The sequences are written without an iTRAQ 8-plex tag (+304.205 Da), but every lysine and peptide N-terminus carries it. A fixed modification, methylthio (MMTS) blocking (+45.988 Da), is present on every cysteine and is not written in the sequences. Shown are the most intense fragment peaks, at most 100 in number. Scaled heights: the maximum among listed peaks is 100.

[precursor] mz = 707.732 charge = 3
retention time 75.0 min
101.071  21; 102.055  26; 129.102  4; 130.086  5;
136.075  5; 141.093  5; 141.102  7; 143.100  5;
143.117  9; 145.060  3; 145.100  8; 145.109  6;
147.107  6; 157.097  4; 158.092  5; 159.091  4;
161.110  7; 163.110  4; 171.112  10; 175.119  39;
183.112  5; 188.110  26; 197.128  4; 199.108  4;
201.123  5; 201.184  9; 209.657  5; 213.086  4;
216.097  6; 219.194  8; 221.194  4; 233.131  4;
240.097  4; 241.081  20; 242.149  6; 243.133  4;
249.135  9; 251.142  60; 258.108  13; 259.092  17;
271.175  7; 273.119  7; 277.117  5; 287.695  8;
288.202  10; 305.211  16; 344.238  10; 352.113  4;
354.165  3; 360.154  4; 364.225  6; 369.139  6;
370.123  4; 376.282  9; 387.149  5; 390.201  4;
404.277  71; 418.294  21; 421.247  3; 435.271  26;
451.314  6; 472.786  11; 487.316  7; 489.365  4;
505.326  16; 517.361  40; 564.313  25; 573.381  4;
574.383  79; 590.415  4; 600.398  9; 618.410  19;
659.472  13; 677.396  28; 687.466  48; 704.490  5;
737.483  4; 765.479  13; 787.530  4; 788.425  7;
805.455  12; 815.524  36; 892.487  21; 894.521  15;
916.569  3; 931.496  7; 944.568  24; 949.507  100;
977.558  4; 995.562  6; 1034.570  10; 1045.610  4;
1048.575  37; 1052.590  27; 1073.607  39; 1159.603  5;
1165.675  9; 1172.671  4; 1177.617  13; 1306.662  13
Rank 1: VLGLQEEVGSQLEFLR
Match probability: 99%
Modified residues: only the fixed ones; Chemical formula: C88[13C]7H157N24[15N]O29; Stretches of unproven order: none
Annotation: y8 (949.507); b3 (574.383); b1 (404.277); b4 (687.466); b2 (517.361); y1 (175.119); b7 (1073.607); y9 (1048.575); b5 (815.524); y5 (677.396); y3 (435.271); E immonium (102.055); y4 (564.313); b6 (944.568); y7 (892.487); Q immonium (101.071); EE-18 internal (241.081); EE internal (259.092); whole tag (305.211); a4 (659.472); QE internal (258.108); y11 (1306.662); y10 (1177.617); y6 (805.455); y2 (288.202); LG internal (171.112); LG-28 internal (143.117); a1 (376.282); y2-17 (271.175); y6-17 (788.425); GSQ internal (273.119); y8-18 (931.496); SQ internal (216.097); QEE-18 internal (369.139); LQ internal (242.149); y1-17 (158.092); y10-18 (1159.603); QEE internal (387.149); EF internal (277.117); QE-18 internal (240.097); a2 (489.365); LEF internal (390.201); VG internal (157.097); b8 (1172.671); a7 (1045.610); VG-28 internal (129.102); LE internal (243.133); a5 (787.530); a6 (916.569); GS internal (145.060)

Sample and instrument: The sample under study is from Triticum aestivum. Experimental condition: strain: near-isogenic line pair qDSI.4B.1-8; material: flag leaf; time: 7 days after anthesis; fraction: 8. The protein sample was treated with trypsin for digestion. Data acquired on Q Exactive HF.